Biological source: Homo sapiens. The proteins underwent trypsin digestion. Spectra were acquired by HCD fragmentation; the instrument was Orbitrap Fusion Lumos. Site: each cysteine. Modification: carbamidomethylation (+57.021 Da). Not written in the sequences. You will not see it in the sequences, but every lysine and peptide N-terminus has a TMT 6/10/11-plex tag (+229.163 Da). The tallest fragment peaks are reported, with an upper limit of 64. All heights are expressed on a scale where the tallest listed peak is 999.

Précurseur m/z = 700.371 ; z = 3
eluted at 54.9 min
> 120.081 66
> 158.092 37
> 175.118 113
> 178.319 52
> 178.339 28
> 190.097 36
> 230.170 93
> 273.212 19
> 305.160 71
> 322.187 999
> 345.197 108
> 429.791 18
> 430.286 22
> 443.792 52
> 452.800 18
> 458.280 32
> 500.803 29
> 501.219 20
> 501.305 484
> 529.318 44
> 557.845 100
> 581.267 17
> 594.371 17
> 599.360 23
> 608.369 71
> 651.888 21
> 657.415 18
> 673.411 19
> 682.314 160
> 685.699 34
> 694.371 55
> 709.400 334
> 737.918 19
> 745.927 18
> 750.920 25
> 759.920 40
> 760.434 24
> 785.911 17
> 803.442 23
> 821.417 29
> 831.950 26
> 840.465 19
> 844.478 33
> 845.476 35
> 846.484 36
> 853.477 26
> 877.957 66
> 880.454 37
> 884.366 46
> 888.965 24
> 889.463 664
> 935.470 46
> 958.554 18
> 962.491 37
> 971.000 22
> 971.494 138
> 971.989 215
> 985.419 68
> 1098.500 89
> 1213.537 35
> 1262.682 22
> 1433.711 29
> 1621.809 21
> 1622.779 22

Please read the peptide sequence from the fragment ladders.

Precursor m/z 700.371 at 3+ works out to 2098.091 Da neutral mass.

y ions read from the C-terminal end; the starting point is water plus a proton (19.018):
y1 175.118: +156.100 = R
y2 322.187: +147.069 = F
y? 581.267: +259.080 = a gap that may be C(+57.02) + V, or M + Q (this step gives no order)
y? 682.314: +101.047 = T
y? 884.366: +202.052 = a gap that may be D + S (this step gives no order)
y? 985.419: +101.053 = T
y? 1098.500: +113.081 = L/I
y? 1213.537: +115.037 = D
From the final y ion to the full peptide (MH+): 885.56 = an unresolved gap

b-ion series, N-terminus onward, starting at 1.007 (a proton):
b1 345.197: +344.190 = D with the terminal +229.16
b2 458.280: +113.083 = L/I
b3 529.318: +71.038 = A

Joining the ladders at b 529.318 and y 1213.537: 357.25 = K(+229.16)

What the steps support is DLAKDLT{202.052}T{259.080}FR; they leave the rest open. L = Leu or Ile.

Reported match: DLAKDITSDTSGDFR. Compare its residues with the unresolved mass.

202.052 Da is SD, whose residues add up to 202.059.
259.080 Da is SGD, whose residues add up to 259.080.
Total: 2098.095 Da calculated, 2098.091 Da from the precursor.

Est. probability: 99%
Assignments:
175.118	y1+
322.187	y2+
581.267	y5+
682.314	y6+
884.366	y8+
985.419	y9+
1098.500	y10+
1213.537	y11+
821.417	y13++
877.957	y14++
345.197	b1+
458.280	b2+
529.318	b3+
443.792	b4++
501.305	b5++
557.845	b6++
608.369	b7++
651.888	b8++
709.400	b9++
759.920	b10++
803.442	b11++
831.950	b12++
889.463	b13++
158.092	y1-NH3+
305.160	y2-NH3+
599.360	b7-H2O++
750.920	b10-H2O++
880.454	b13-H2O++
430.286	a2+
694.371	parent-H2O+++
657.415	LAKD internal
120.081	imm(F)
230.170	whole tag